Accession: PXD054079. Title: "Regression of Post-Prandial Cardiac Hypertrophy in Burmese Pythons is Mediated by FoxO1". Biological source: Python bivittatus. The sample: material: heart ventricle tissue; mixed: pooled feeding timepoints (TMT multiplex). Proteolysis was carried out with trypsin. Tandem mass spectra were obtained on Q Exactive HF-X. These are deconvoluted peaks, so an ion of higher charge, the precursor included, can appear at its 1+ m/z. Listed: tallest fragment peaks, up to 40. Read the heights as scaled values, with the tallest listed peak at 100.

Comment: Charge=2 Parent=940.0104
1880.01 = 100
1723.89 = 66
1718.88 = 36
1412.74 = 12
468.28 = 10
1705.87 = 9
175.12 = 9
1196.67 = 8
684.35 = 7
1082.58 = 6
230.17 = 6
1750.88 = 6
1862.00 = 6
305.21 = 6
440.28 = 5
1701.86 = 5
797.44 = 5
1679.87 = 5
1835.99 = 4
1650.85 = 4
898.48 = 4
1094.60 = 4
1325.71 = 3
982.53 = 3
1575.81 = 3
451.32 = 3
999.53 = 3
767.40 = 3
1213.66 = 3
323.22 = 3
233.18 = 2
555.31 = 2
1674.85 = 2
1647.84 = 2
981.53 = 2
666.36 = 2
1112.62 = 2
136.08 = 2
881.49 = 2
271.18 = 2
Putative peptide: [TMTpro]-YSELTTLTSQYIR
Est. probability: 99%
Monoisotopic mass: 1878.0059 Da | Explained intensity: 21% | Bond coverage: 9 of 12 | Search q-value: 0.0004 | Source protein: Plectin isoform X1 (LOC103048428, A0A9F3QTW4) | Residues: 1323-1335 | Observed mass: 1878.006 Da | Order not shown by the fragments: S9-I12
Fragment annotation: 468.28 = b1, 175.12 = y1, 684.35 = b3, 1082.58 = y9, 305.21 = cleaved tag, 440.28 = a1, 797.44 = b4, 898.48 = b5, 1094.60 = b7-18, 999.53 = b6, 767.40 = y6, 1213.66 = b8, 555.31 = b2, 981.53 = y8, 666.36 = y5, 1112.62 = b7, 136.08 = immonium Y, 271.18 = y2-17